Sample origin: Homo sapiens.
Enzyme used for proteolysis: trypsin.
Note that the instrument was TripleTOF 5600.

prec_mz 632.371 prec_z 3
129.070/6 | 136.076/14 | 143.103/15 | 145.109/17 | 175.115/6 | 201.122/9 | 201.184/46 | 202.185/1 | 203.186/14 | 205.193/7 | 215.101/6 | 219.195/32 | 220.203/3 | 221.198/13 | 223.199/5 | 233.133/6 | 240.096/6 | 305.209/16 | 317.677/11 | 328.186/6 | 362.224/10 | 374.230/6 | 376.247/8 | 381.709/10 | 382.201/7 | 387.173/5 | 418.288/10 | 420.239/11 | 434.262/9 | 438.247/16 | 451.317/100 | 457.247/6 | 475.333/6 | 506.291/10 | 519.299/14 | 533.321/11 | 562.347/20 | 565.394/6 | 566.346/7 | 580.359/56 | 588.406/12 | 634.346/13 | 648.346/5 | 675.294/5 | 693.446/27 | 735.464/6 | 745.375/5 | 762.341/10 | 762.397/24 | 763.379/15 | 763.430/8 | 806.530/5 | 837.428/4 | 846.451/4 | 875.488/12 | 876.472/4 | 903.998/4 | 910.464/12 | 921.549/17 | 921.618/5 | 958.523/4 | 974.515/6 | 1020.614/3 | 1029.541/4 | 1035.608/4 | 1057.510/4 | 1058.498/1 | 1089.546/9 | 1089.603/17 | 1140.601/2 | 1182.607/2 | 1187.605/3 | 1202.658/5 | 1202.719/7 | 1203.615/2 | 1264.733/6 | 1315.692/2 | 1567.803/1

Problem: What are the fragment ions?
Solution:
451.317,y1
580.359,y2
693.446,y3
762.397,b4
562.347,y2-H2O
1089.603,b7
921.549,y5
634.346,b3
875.488,b5
506.291,b2
328.186,internal LVD
806.530,y4
745.375,b4-NH3
1202.658,b8
1020.614,y6

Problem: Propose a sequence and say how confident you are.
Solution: [+304.2054]-SNQQLVDIIEK[+304.2054]
Confidence: very strong

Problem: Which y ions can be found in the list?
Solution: y1, y2, y3, y4, y5 and y6.

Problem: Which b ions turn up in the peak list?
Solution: b2, b3, b4, b5, b7 and b8.